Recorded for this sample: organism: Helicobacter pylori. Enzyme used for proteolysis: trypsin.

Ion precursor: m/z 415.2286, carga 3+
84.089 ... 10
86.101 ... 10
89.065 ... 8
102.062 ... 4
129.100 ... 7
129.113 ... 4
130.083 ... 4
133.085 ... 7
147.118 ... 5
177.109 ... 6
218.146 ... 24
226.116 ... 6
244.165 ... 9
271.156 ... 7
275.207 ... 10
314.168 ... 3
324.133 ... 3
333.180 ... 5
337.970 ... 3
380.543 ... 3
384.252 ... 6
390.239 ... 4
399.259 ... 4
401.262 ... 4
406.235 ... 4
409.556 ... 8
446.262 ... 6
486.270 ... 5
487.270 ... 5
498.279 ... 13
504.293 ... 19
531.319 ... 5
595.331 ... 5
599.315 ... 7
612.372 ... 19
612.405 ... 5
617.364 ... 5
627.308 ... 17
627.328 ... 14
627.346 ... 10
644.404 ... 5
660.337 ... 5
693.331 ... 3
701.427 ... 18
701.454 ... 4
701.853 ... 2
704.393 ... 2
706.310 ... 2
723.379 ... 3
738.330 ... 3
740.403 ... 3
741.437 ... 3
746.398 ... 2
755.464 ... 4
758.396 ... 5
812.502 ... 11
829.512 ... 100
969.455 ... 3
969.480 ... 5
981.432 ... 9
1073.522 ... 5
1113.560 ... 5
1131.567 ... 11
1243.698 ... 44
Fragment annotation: 129.113: Imm-R | 271.156: b2 | 275.207: y2 | 314.168: b5^2 | 390.239: y3 | 409.556: parent-NH3^3 | 486.270: y4-H2O | 487.270: y8^2 | 498.279: b4 | 617.364: y5 | 627.328: b5 | 723.379: b6-NH3 | 740.403: b6 | 746.398: y6 | 969.480: b8
Sequence: NRLNELNDKK [firm]
Elemental formula: C51H90N18O18
Calculated monoisotopic mass: 1242.6680 Da
Bond coverage: 6 of 9
Species: Helicobacter pylori
Measured neutral mass: 1242.664 Da
Order not shown by the fragments: N1-R2, L3-N4